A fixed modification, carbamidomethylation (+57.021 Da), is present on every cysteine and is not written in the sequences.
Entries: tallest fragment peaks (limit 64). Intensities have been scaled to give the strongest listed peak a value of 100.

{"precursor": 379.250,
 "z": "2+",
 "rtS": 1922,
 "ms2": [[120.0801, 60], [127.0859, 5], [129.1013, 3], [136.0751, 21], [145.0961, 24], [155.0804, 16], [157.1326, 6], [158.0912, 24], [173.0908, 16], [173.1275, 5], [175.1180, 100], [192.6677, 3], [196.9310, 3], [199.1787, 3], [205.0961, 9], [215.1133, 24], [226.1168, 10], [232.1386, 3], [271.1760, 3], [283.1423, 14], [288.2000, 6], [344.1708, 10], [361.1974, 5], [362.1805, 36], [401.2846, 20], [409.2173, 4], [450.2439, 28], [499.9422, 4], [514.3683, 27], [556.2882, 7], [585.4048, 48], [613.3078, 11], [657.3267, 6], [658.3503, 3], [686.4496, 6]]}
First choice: ATALLLR
Confidence: almost certain, 99%
Runners-up: none close
Molecular formula: C34H64N10O9
Share of listed intensity explained: 53%
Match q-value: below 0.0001
From protein: WD and tetratricopeptide repeats protein 1 (adpr-1, Q4W5Q8)
Position in protein: 333-339
Observed mass: 756.485 Da
Order not fixed by the main ion series: none
Fragment assignments:
145.0961,a2
155.0804,b2-H2O
158.0912,y1-NH3
173.0908,b2
175.1180,y1
226.1168,b3-H2O
271.1760,y2-NH3
288.2000,y2
401.2846,y3
514.3683,y4
585.4048,y5
686.4496,y6

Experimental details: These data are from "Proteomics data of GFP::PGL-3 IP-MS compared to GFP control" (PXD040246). Source organism: Caenorhabditis elegans. Immunoprecipitation-mass spectrometry was used to identify protein components of PGL granules in heat-stressed Caenorhabditis elegans embryos. GFP::PGL-3 was pulled down with GFP-Trap beads from extracts of embryos grown at 26 °C and compared with a GFP-only control pull-down. Proteolytic enzyme: trypsin. MS/MS on Orbitrap Exploris 480, fragmentation by HCD.